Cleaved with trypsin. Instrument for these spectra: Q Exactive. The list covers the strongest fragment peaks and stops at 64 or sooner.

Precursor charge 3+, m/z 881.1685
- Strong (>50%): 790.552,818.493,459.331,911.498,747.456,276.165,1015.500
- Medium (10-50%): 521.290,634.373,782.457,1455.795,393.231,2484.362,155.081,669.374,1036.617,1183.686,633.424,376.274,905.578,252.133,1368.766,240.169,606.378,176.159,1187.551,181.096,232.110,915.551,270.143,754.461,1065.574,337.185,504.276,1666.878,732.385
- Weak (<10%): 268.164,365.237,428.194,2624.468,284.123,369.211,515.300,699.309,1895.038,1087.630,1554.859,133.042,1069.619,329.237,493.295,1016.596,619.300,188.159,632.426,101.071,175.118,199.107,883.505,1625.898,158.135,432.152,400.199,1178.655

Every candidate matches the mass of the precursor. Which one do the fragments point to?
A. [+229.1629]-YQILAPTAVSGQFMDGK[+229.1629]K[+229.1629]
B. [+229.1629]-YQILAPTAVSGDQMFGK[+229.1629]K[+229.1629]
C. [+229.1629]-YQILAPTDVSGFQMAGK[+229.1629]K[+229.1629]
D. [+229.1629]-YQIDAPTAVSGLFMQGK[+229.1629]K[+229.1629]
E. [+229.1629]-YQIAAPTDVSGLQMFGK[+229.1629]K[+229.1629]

[+229.1629]-YQILAPTAVSGQFMDGK[+229.1629]K[+229.1629], candidate A. Series b and y, matched ions: 18 for A, 15 for B, 11 for C, 5 for D and 5 for E.

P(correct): 0.99
Ion assignments: y3 = 790.552; b5 = 818.493; b4 = 747.456; b2 = 521.290; b3 = 634.373; y9 = 1455.795; b1 = 393.231; y5 = 1036.617; y6 = 1183.686; y1 = 376.274; y4 = 905.578; int APT-H2O = 252.133; y8 = 1368.766; a3 = 606.378; int PT-H2O = 181.096; b6 = 915.551; int APT = 270.143; a1 = 365.237; int PTAV = 369.211; y14 = 1895.038; b8 = 1087.630; y10 = 1554.859; b8-H2O = 1069.619; a2 = 493.295; b7 = 1016.596; Q immonium = 101.071; int PT = 199.107; y11 = 1625.898